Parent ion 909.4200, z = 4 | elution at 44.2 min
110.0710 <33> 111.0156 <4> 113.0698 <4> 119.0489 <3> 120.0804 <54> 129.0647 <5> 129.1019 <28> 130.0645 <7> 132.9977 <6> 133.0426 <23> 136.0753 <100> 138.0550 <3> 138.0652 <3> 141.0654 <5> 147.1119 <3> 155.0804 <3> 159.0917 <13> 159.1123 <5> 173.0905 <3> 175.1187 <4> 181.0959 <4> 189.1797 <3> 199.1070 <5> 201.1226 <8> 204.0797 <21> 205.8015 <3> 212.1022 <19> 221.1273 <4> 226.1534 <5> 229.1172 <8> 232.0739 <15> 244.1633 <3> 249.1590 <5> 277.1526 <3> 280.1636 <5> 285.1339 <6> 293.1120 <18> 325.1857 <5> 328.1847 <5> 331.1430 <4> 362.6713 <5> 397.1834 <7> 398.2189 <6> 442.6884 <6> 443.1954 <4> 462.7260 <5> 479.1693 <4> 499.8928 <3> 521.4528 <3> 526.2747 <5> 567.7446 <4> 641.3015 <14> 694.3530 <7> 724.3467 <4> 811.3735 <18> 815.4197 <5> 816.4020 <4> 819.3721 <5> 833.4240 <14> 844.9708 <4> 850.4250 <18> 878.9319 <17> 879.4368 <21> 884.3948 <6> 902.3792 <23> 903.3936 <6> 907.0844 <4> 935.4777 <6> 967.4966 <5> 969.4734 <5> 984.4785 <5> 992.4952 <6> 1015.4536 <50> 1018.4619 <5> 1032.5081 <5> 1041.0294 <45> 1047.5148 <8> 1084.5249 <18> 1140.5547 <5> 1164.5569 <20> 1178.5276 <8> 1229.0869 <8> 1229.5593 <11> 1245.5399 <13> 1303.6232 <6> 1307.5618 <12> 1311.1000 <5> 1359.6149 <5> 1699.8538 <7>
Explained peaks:
833.4240,y6
1047.5148,y8
1303.6232,y10
1699.8538,y13
850.4250,y13²⁺
878.9319,y14²⁺
935.4777,y15²⁺
992.4952,y16²⁺
1041.0294,y17²⁺
694.3530,y17³⁺
1084.5249,y18²⁺
1164.5569,y19²⁺
1229.0869,y20²⁺
285.1339,b2
398.2189,b3
526.2747,b4
641.3015,b5
902.3792,b7
1015.4536,b8
1178.5276,b9
1307.5618,b10
815.4197,y6-H2O
816.4020,y6-NH3
1032.5081,y17-NH3²⁺
724.3467,b6-H2O
362.6713,b6-H2O²⁺
442.6884,b7-H2O²⁺
155.0804,int GP
212.1022,int PN
249.1590,int LY-CO
277.1526,int LY
293.1120,int YE
325.1857,int PNL
110.0710,H immonium
120.0804,F immonium
133.0426,C(cam) immonium
136.0753,Y immonium
159.0917,W immonium
879.4368,y14²⁺ 13C
Best hit: HFIQDTC[+57.0215]LYEC[+57.0215]SPNLGPWIQQVDQSWRKE [90%]
Chemical formula: C161H236N44O49S2 | Intensity explained: 67% | Backbone bonds with an ion: 17 of 28 | Protein match: Folate receptor alpha (FOLR1, P15328) | Taxon: Homo sapiens | Measured neutral mass: 3633.651 Da | Residues whose order the peaks leave open: H1-F2, T6-C7, P17-I19, V22-D23, Q24-E29

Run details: Organism: Homo sapiens. Sample details: material: urine; clinical group: healthy; extract: protein fraction (ultrafiltration retentate, digested); fraction: fraction 7-9; method: LC-MS/MS, Q Exactive. Fragmentation method: HCD.